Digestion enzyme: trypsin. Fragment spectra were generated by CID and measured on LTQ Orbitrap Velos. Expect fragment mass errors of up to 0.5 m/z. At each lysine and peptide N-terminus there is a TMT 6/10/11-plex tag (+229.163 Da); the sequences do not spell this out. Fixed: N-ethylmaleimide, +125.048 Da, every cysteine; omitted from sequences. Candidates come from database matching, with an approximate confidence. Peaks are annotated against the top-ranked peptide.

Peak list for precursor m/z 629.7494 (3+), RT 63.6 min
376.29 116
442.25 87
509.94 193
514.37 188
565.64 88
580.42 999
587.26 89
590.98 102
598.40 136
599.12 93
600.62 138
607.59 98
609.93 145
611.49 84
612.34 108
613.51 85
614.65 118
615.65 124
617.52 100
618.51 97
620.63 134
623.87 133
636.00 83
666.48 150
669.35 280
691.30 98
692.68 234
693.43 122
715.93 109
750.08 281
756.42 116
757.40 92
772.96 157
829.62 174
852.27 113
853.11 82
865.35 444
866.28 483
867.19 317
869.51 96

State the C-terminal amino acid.
K = lysine.

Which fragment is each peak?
{"y1": 376.29, "y7 2+": 609.93, "y8 2+": 666.48, "y9 2+": 715.93, "y10 2+": 772.96, "b4": 669.35, "b6": 869.51, "b10 2+": 756.42, "precursor-H2O 3+": 623.87}

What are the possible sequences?
LNVIAESVVKK
Estimated probability: 99%

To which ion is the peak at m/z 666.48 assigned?
mz=666.48; ion=y8 2+; description=the last 8 residues (IAESVVKK), charge 2+

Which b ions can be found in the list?
b4, b6 and b10.